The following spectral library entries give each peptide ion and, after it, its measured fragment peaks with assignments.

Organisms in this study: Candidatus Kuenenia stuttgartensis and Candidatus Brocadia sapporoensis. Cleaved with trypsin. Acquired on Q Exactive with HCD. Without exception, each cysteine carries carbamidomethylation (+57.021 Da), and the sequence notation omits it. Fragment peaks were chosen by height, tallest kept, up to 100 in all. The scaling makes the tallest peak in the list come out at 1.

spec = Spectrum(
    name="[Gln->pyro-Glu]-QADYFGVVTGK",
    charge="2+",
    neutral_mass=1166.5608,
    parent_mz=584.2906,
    mz_array=np.array([84.045, 84.082, 86.097, 88.040, 91.055, 101.072, 102.056, 104.054, 110.072, 119.050, 120.082, 129.103, 130.066, 130.087, 134.994, 136.076, 143.118, 144.081, 147.113, 155.082, 157.098, 157.134, 159.077, 159.092, 170.061, 171.092, 171.114, 173.129, 175.119, 182.061, 183.077, 183.114, 185.129, 185.166, 186.124, 187.109, 201.124, 204.135, 205.098, 211.145, 215.140, 233.093, 243.135, 246.182, 251.103, 256.167, 258.146, 259.146, 261.088, 261.158, 279.099, 283.145, 287.172, 297.156, 298.105, 304.167, 305.183, 339.202, 357.216, 371.242, 386.243, 404.252, 415.162, 433.173, 461.168, 503.319, 560.343, 562.230, 608.236, 665.260, 707.412]),
    intensity_array=np.array([0.02, 0.09, 0.27, 0.04, 0.02, 0.02, 0.02, 0.02, 0.06, 0.02, 0.16, 0.14, 0.01, 0.04, 0.01, 1.00, 0.01, 0.09, 0.09, 0.03, 0.02, 0.05, 0.01, 0.03, 0.01, 0.02, 0.01, 0.02, 0.04, 0.01, 0.04, 0.01, 0.03, 0.01, 0.03, 0.01, 0.05, 0.16, 0.02, 0.02, 0.02, 0.01, 0.01, 0.01, 0.09, 0.03, 0.01, 0.01, 0.01, 0.02, 0.01, 0.02, 0.02, 0.01, 0.07, 0.04, 0.26, 0.01, 0.02, 0.04, 0.02, 0.16, 0.01, 0.10, 0.07, 0.02, 0.19, 0.02, 0.02, 0.02, 0.10]),
    label=["a1", "imm(K-NH3)", "", "imm(D)", "", "imm(Q)", "", "", "", "", "imm(F)", "y1-H2O", "", "y1-NH3", "", "imm(Y)", "", "", "y1", "a2", "GV internal", "", "TG internal", "", "", "", "", "VT-CO internal", "", "", "b2", "VT-H2O internal", "", "", "y2-H2O", "y2-NH3", "VT internal", "y2", "FG internal", "", "", "", "", "", "DY-CO internal", "GVV internal", "VTG internal", "", "", "", "DY internal", "", "y3-H2O", "", "b3", "FGV internal", "y3", "", "GVVT internal", "", "y4-H2O", "y4", "", "a4", "b4", "y5", "y6", "", "b5", "b6", "y7"]
)
Assignment confidence: confident, 99%

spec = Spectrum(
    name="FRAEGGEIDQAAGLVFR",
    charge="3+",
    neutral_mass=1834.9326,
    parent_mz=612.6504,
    mz_array=np.array([120.081, 129.066, 129.102, 130.050, 130.086, 133.061, 136.076, 143.081, 143.118, 155.081, 156.077, 158.092, 169.133, 171.112, 172.108, 173.128, 175.119, 181.060, 183.076, 183.112, 187.071, 190.097, 197.128, 198.087, 199.180, 200.102, 201.087, 201.123, 219.149, 223.155, 226.082, 227.066, 227.113, 228.134, 229.118, 242.149, 243.108, 244.092, 246.144, 247.143, 251.150, 255.144, 261.119, 270.108, 270.180, 272.171, 276.134, 285.191, 287.149, 298.103, 304.176, 305.160, 310.212, 311.134, 311.170, 313.186, 313.223, 315.129, 316.150, 322.187, 338.145, 339.165, 340.150, 341.217, 357.176, 374.174, 381.249, 391.160, 396.223, 404.228, 421.255, 454.192, 471.219, 488.229, 502.241, 504.255, 510.339, 534.339, 561.277, 584.303, 588.308, 591.360, 618.298, 641.361, 662.397, 719.346, 733.434, 735.377, 747.341, 832.430, 842.415, 844.465, 860.424, 861.492, 903.465, 959.491, 975.450, 976.518, 1023.435, 1103.509]),
    intensity_array=np.array([0.25, 0.06, 0.10, 0.05, 0.04, 0.23, 0.06, 0.03, 0.05, 0.04, 0.09, 0.05, 0.04, 0.03, 0.03, 0.40, 0.30, 0.03, 0.03, 0.09, 0.05, 0.07, 0.10, 0.03, 0.05, 0.11, 0.03, 0.25, 0.04, 0.04, 0.10, 0.06, 0.08, 0.03, 0.18, 0.10, 0.12, 0.32, 0.03, 0.04, 0.03, 0.03, 0.05, 0.04, 0.06, 0.03, 0.03, 0.03, 0.09, 0.04, 0.07, 0.22, 0.05, 0.03, 0.03, 0.05, 0.04, 0.06, 0.03, 0.18, 0.02, 0.03, 0.03, 0.03, 0.10, 0.03, 0.04, 0.03, 0.02, 0.06, 0.13, 0.03, 0.06, 0.03, 0.04, 0.13, 0.03, 0.11, 0.04, 0.03, 0.02, 0.67, 0.14, 0.04, 0.75, 0.25, 0.44, 0.03, 1.00, 0.10, 0.03, 0.12, 0.19, 0.13, 0.02, 0.03, 0.31, 0.09, 0.02, 0.04]),
    label=["imm(F)", "AG internal", "", "", "", "", "", "AA internal", "GL-CO internal", "", "", "y1-NH3", "", "GL internal", "QA-CO internal", "", "y1", "", "AE-H2O internal", "", "EG internal", "", "", "", "", "QA internal", "AE internal", "ID-CO internal", "VF-CO internal", "", "", "", "", "", "ID internal", "AGL internal", "", "DQ internal", "", "VF internal", "", "", "", "", "GLV internal", "", "", "", "b2-NH3", "", "b2", "y2-NH3", "", "", "", "AAGL internal", "", "DQA internal", "", "y2", "", "", "", "AGLV internal", "IDQ internal", "b7^2", "", "", "", "y3-NH3", "y3", "", "", "b9^2", "", "b4", "", "y4", "b5", "", "", "y5", "b6", "", "y6", "a7", "y7", "", "b7", "a8", "b8-H2O", "y8-NH3", "b8", "y8", "", "y9-NH3", "b9", "y9", "", "b10"]
)
Assignment confidence: confident, 99%

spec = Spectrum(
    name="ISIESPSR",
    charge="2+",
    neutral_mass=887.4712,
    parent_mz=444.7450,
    mz_array=np.array([69.071, 70.066, 72.082, 73.048, 74.061, 84.045, 84.082, 85.012, 86.097, 87.056, 91.058, 101.072, 102.056, 110.072, 111.045, 112.088, 118.999, 120.082, 129.103, 130.087, 134.097, 136.076, 141.066, 143.119, 145.098, 147.113, 149.010, 155.119, 157.098, 167.056, 173.129, 175.120, 183.114, 185.093, 185.166, 186.088, 187.108, 199.182, 201.124, 215.140, 243.134, 244.166, 260.198, 296.199, 299.172, 310.177, 342.179, 359.030, 359.205, 404.263, 414.248, 429.209, 501.305, 557.270, 575.281, 605.387, 673.334, 688.366, 757.388, 775.397]),
    intensity_array=np.array([0.04, 0.08, 0.08, 0.02, 0.03, 0.02, 0.09, 0.02, 1.00, 0.01, 0.03, 0.02, 0.01, 0.09, 0.02, 0.01, 0.01, 0.07, 0.12, 0.03, 0.01, 0.04, 0.01, 0.01, 0.01, 0.06, 0.02, 0.01, 0.01, 0.03, 0.16, 0.06, 0.02, 0.01, 0.01, 0.06, 0.02, 0.01, 0.10, 0.03, 0.02, 0.02, 0.02, 0.01, 0.01, 0.01, 0.04, 0.08, 0.03, 0.01, 0.02, 0.01, 0.02, 0.02, 0.11, 0.01, 0.01, 0.07, 0.01, 0.08]),
    label=["", "imm(P)", "", "", "", "imm(E-H2O)", "", "", "imm(L/I)", "", "", "", "imm(E)", "", "", "imm(R-NH3)", "", "", "", "", "", "", "", "", "", "", "", "", "SP-CO internal", "", "a2", "y1", "b2-H2O", "SP internal", "", "", "", "", "b2", "IE-CO internal", "IE internal", "", "", "b3-H2O", "", "", "y3-NH3", "", "y3", "", "", "y4-NH3", "", "y5-H2O", "y5", "", "", "y6", "y7-H2O", "y7"]
)
Assignment confidence: confident, 98%

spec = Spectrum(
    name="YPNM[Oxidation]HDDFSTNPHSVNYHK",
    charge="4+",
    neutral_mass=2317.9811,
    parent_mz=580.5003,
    mz_array=np.array([120.081, 129.102, 130.086, 136.076, 147.044, 147.112, 153.066, 156.076, 162.102, 166.061, 167.081, 169.097, 170.092, 171.076, 175.119, 181.060, 184.108, 187.107, 198.087, 204.134, 207.123, 209.044, 209.047, 212.102, 216.097, 225.097, 231.060, 233.128, 235.107, 235.118, 237.123, 248.150, 249.159, 253.092, 261.122, 262.085, 263.102, 266.160, 267.108, 273.134, 284.171, 295.139, 301.025, 301.129, 301.150, 306.115, 336.129, 350.108, 359.137, 363.628, 368.119, 378.129, 415.171, 432.198, 438.208, 442.721, 447.234, 468.201, 470.353, 482.242, 491.247, 496.196, 515.187, 532.251, 535.261, 561.276, 573.277, 583.261, 601.272, 611.222, 619.281, 642.334, 660.344, 662.250, 680.313, 698.324, 708.240, 710.344, 726.249, 729.366, 738.330, 747.377, 835.383, 836.188, 853.393, 873.317, 884.436, 896.408, 963.475, 981.488, 1111.439, 1175.438, 1881.432]),
    intensity_array=np.array([0.12, 0.12, 0.09, 1.00, 0.11, 0.10, 0.01, 0.06, 0.01, 0.03, 0.03, 0.01, 0.01, 0.02, 0.03, 0.02, 0.04, 0.01, 0.02, 0.01, 0.09, 0.01, 0.01, 0.08, 0.02, 0.02, 0.02, 0.05, 0.02, 0.09, 0.05, 0.01, 0.02, 0.03, 0.02, 0.01, 0.01, 0.07, 0.01, 0.01, 0.08, 0.01, 0.01, 0.03, 0.02, 0.01, 0.01, 0.01, 0.02, 0.02, 0.02, 0.01, 0.01, 0.01, 0.02, 0.02, 0.02, 0.01, 0.01, 0.01, 0.02, 0.02, 0.01, 0.01, 0.02, 0.02, 0.03, 0.02, 0.03, 0.02, 0.02, 0.01, 0.02, 0.02, 0.01, 0.02, 0.01, 0.02, 0.02, 0.04, 0.01, 0.12, 0.01, 0.01, 0.03, 0.01, 0.04, 0.04, 0.02, 0.07, 0.02, 0.02, 0.01]),
    label=["imm(F)", "y1-H2O", "y1-NH3", "imm(Y)", "", "y1", "", "", "", "", "", "SV-H2O internal", "", "", "", "", "PN-CO internal", "SV internal", "TN-H2O internal", "", "PH-CO internal", "", "", "PN internal", "TN internal", "HS internal", "DD internal", "a2", "FS internal", "PH internal", "", "", "", "HD internal", "b2", "NM[Oxidation] internal", "DF internal", "y2-H2O", "", "YH-CO internal", "y2", "", "", "YH internal", "SVN internal", "", "", "", "PNM[Oxidation] internal", "", "HDD internal", "DDF internal", "NYH internal", "", "HSVN internal", "y7^2", "y3", "", "", "y8-H2O^2", "y8^2", "PNM[Oxidation]H internal", "HDDF internal", "", "PHSVN internal", "y4", "", "", "", "PNM[Oxidation]HD internal", "", "", "y5", "", "", "PHSVNY internal", "", "", "PNM[Oxidation]HDD internal", "y6-H2O", "", "y6", "", "", "", "", "y7", "", "y8-H2O", "y8", "", "", ""]
)
Assignment confidence: confident, 99%

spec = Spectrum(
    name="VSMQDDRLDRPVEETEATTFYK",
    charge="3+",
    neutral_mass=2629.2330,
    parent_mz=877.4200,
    mz_array=np.array([185.092, 185.166, 187.108, 187.144, 197.129, 199.108, 199.179, 201.124, 213.161, 215.139, 227.103, 228.135, 229.119, 232.142, 272.171, 283.145, 285.156, 292.167, 294.999, 310.178, 310.211, 338.988, 339.204, 360.201, 367.199, 384.227, 391.214, 398.241, 433.098, 452.288, 457.245, 467.039, 469.315, 475.228, 479.737, 480.288, 497.311, 547.286, 551.360, 558.291, 562.262, 603.332, 608.793, 652.339, 660.357, 672.386, 690.683, 719.668, 748.339, 771.373, 784.492, 785.894, 821.898, 835.894, 847.410, 859.437, 861.417, 871.751, 872.417, 880.921, 886.423, 936.944, 937.444, 950.943, 958.471, 960.479, 972.469, 977.990, 978.478, 986.463, 1015.465, 1027.975, 1028.966, 1036.973, 1043.481, 1045.502, 1051.482, 1056.500, 1060.473, 1064.479, 1065.497, 1070.483, 1073.514, 1077.499, 1078.504, 1087.508, 1096.522, 1125.029, 1131.557, 1138.047, 1138.522, 1139.029, 1147.046, 1152.033, 1158.575, 1161.044, 1228.578, 1242.584, 1252.581, 1414.660]),
    intensity_array=np.array([0.13, 0.64, 0.08, 0.15, 0.15, 0.08, 0.07, 0.16, 0.23, 0.22, 0.09, 0.10, 0.10, 0.11, 0.11, 0.13, 0.25, 0.17, 0.10, 1.00, 0.10, 0.38, 0.14, 0.58, 0.15, 0.26, 0.13, 0.08, 0.08, 0.11, 0.27, 0.08, 0.10, 0.13, 0.14, 0.10, 0.18, 0.09, 0.09, 0.14, 0.36, 0.14, 0.16, 0.08, 0.09, 0.07, 0.13, 0.09, 0.96, 0.12, 0.09, 0.14, 0.09, 0.17, 0.68, 0.08, 0.08, 0.13, 0.08, 0.10, 0.12, 0.08, 0.10, 0.43, 0.35, 0.23, 0.13, 0.10, 0.14, 0.22, 0.15, 0.19, 0.09, 0.16, 0.08, 0.28, 0.11, 0.17, 0.46, 0.09, 0.33, 0.10, 0.30, 0.08, 0.67, 0.41, 0.09, 0.16, 0.60, 0.09, 0.09, 0.16, 0.61, 0.13, 0.16, 0.45, 0.25, 0.15, 0.08, 0.10]),
    label=["", "", "b2", "", "", "", "", "", "", "", "", "", "", "", "", "", "", "y2-H2O", "", "y2", "", "", "", "", "", "", "", "", "", "", "y3", "", "", "", "", "", "", "", "", "y4", "", "", "b10^2", "", "", "", "", "", "", "b13^2", "", "y13^2", "", "b14^2", "", "", "", "prec-NH3^3", "", "", "b15^2", "", "", "b16^2", "", "y8", "", "y16^2", "", "b17^2", "", "b18-H2O^2", "", "b18^2", "", "", "", "", "b9", "", "", "", "", "", "b19-H2O^2", "b19^2", "", "", "", "", "", "", "", "b20-H2O^2", "", "b20^2", "", "b21^2", "", "y12"]
)
Assignment confidence: confident, 99%

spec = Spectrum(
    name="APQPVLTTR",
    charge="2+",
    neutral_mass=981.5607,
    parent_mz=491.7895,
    mz_array=np.array([69.071, 70.066, 72.082, 72.249, 74.061, 83.062, 84.045, 84.082, 85.012, 86.097, 87.056, 101.072, 102.056, 104.054, 110.072, 112.088, 113.072, 115.087, 118.999, 120.082, 129.066, 129.103, 130.087, 134.994, 136.076, 141.103, 143.118, 145.098, 146.064, 147.113, 149.010, 151.088, 158.094, 167.094, 169.098, 169.134, 173.093, 175.088, 175.120, 183.057, 185.094, 185.165, 186.124, 187.144, 189.088, 191.085, 197.129, 198.124, 199.181, 207.089, 208.109, 209.093, 215.141, 219.081, 225.100, 226.119, 235.145, 240.136, 244.168, 251.152, 253.095, 258.147, 259.143, 276.169, 279.147, 280.168, 297.157, 299.140, 302.171, 310.215, 343.716, 349.692, 352.200, 360.191, 362.160, 371.239, 374.140, 377.216, 381.692, 382.191, 393.253, 397.149, 398.739, 414.247, 428.254, 447.758, 456.269, 472.283, 473.275, 586.307, 589.372, 642.404, 663.252, 668.411, 669.401, 686.422, 698.370, 701.338, 797.459, 814.482]),
    intensity_array=np.array([0.02, 0.88, 0.24, 0.04, 0.11, 0.03, 0.35, 0.25, 0.05, 0.53, 0.03, 0.83, 0.04, 0.12, 0.58, 0.05, 0.02, 0.14, 0.02, 0.06, 0.04, 0.27, 0.05, 0.03, 0.35, 0.36, 0.04, 0.13, 0.07, 0.09, 0.03, 0.02, 0.03, 0.02, 0.26, 0.06, 0.03, 0.03, 0.26, 0.02, 0.03, 0.02, 0.04, 0.03, 0.02, 0.09, 0.08, 0.10, 0.02, 0.02, 0.04, 0.04, 0.03, 0.03, 0.07, 0.33, 0.11, 0.02, 0.02, 0.02, 0.03, 0.05, 0.03, 0.04, 0.07, 0.02, 0.07, 0.02, 0.10, 0.03, 0.03, 0.02, 0.02, 0.03, 0.02, 0.02, 0.03, 0.11, 0.03, 0.03, 0.02, 0.02, 0.17, 0.14, 0.03, 0.02, 0.03, 0.02, 0.02, 0.02, 0.08, 0.02, 0.02, 0.02, 0.04, 1.00, 0.02, 0.03, 0.08, 0.13]),
    label=["", "imm(P)", "imm(V)", "", "imm(T)", "", "imm(Q-NH3)", "", "", "imm(L/I)", "", "imm(Q)", "", "", "", "imm(R-NH3)", "", "", "", "", "", "", "", "", "", "a2", "", "", "", "", "", "b2-H2O", "y1-NH3", "", "b2", "PV-CO internal", "", "", "y1", "", "", "", "", "LT-CO internal", "", "", "PV internal", "PQ-CO internal", "", "", "", "", "LT internal", "", "", "PQ internal", "", "", "", "", "", "", "y2-NH3", "y2", "b3-H2O", "", "b3", "", "", "PVL internal", "y6^2", "", "", "y3-NH3", "", "", "", "y3", "", "", "", "", "y7-H2O^2", "", "", "y8-NH3^2", "y8^2", "", "y4-NH3", "", "y5", "", "", "y6-H2O", "y6-NH3", "y6", "", "", "y7-NH3", "y7"]
)
Assignment confidence: confident, 99%